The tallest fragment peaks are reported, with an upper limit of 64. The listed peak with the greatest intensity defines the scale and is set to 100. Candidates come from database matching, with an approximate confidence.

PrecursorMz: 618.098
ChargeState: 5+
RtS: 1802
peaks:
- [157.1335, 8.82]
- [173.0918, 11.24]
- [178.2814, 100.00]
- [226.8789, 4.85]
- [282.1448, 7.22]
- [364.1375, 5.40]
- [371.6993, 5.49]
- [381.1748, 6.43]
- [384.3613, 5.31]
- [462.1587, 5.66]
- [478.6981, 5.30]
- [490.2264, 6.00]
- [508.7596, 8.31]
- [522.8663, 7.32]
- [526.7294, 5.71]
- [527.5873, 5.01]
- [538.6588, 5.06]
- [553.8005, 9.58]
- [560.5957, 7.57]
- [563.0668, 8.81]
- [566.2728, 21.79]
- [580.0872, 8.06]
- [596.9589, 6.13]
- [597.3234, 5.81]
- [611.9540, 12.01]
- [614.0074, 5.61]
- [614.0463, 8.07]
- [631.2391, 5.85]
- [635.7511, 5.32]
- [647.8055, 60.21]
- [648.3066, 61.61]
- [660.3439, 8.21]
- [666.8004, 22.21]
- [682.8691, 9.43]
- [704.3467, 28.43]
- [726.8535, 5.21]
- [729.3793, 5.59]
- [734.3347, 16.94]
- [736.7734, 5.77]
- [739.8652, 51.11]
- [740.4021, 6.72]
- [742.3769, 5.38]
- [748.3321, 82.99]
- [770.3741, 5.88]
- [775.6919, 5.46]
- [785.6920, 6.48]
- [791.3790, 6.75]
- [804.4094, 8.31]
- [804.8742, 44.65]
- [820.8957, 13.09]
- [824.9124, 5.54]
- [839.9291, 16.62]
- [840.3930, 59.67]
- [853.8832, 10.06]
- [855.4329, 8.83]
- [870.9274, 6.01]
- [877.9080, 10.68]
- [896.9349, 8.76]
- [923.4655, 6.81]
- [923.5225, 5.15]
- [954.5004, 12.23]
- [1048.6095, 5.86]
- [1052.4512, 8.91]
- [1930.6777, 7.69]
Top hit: IINQSNHHSEGDYIALYDEQVNDQKR (confidence 90%)
PTMs: none
Elemental formula: C131H200N40O47
Calculated monoisotopic mass: 3085.4490 Da
Intensity explained: 50%
Backbone bonds with an ion: 8 of 25
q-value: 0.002
Source protein: Nicotinate phosphoribosyltransferase (pncB, O32090)
Protein's organism: Bacillus subtilis
Fragment annotation: 371.6993 (y6-17(2+)), 508.7596 (y8(2+)), 560.5957 (b15(3+)), 566.2728 (y9(2+)), 647.8055 (y10(2+)), 648.3066 (y10(2+) iso1), 660.3439 (y5), 666.8004 (b12(2+)), 704.3467 (y11(2+)), 739.8652 (y12(2+)), 748.3321 (b13(2+)), 804.8742 (b14(2+)), 840.3930 (b15(2+)), 896.9349 (b16(2+))

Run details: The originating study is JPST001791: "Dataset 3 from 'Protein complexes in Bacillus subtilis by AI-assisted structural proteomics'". Biological source: Bacillus subtilis subsp. subtilis str. 168. Sample conditions: strain: 168; material: cells, soluble proteome; treatment: in-cell crosslinking with DSSO; extract: crosslinked peptides enriched by cation exchange and size exclusion chromatography. Protease used: trypsin. Tandem mass spectra were obtained on Orbitrap Fusion Lumos.